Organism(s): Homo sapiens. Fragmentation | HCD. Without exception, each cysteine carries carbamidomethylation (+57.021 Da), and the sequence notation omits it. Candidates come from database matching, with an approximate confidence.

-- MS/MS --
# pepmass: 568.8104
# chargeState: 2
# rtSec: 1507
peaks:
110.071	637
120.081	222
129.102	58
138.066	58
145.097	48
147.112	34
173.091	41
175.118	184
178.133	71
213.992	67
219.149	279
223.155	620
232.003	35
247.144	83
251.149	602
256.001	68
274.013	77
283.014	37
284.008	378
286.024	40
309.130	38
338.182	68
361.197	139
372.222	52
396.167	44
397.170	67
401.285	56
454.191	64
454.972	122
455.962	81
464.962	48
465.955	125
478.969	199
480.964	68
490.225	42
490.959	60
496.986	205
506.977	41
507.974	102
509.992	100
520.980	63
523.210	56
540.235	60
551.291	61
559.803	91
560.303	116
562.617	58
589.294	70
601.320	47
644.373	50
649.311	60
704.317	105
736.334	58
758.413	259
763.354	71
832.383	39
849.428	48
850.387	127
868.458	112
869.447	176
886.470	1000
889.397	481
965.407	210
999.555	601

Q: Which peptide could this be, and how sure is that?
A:
- HLQNNELLR 0.99

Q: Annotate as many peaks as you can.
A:
110.07 → H immonium
175.12 → y1
223.16 → a2
251.15 → b2
361.20 → b3-H2O
401.29 → y3
559.80 → precursor-H2O^2+
560.30 → precursor-NH3^2+
644.37 → y5
736.33 → b6
758.41 → y6
868.46 → y7-H2O
869.45 → y7-NH3
886.47 → y7
999.56 → y8

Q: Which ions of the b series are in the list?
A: b2 and b6.

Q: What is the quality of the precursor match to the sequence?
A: Calculated m/z 568.8122 implies an error of -3.1 ppm.

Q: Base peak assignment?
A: The identity of the m/z 886.470 peak is y7: the last 7 residues (QNNELLR), charge 1+.